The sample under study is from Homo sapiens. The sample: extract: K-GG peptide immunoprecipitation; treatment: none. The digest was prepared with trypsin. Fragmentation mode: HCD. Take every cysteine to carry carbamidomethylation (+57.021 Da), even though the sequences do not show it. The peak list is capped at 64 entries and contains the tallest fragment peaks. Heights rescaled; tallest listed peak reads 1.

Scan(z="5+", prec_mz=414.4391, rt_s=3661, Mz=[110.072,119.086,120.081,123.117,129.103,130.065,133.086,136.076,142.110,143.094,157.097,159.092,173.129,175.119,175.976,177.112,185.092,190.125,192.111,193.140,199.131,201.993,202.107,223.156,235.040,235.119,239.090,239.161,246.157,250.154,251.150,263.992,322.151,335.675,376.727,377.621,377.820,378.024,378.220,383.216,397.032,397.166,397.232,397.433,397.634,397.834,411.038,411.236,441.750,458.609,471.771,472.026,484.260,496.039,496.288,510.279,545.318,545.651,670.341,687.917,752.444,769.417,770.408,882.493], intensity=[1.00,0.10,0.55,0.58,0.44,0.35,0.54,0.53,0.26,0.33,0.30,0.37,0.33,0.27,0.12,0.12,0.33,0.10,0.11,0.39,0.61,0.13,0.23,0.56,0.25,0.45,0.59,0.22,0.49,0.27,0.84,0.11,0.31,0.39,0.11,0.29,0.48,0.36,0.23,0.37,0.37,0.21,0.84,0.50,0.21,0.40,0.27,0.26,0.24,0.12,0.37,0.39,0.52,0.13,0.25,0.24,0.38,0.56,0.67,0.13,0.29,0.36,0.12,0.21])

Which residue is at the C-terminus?
Arginine (R)

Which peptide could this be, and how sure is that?
SPHIPYKLLHLVWTHAR
Conf.: 0.99

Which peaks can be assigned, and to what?
175.119: y1 +R
246.157: y2 +A
383.216: y3 +H
192.111: y3^2
484.260: y4 +T
670.341: y5 +W
335.675: y5^2
769.417: y6 +V
882.493: y7 +L
441.750: y7^2
510.279: y8^2 +H
378.220: y9^3 +L
458.609: y11^3 +KL
545.318: y13^3 +PY
377.621: y15^5 +HI
397.032: y16^5 +P
185.092: b2 +SP
322.151: b3 +H
157.097: a2
411.038: prec-NH3^5
752.444: internal PYKLLH
110.072: immonium H
136.076: immonium Y
159.092: immonium W
377.820: y15^5 isotope
378.024: y15^5 2nd isotope
397.232: y16^5 isotope
397.433: y16^5 2nd isotope
397.634: y16^5 3rd isotope
411.236: prec-NH3^5 isotope
545.651: y13^3 isotope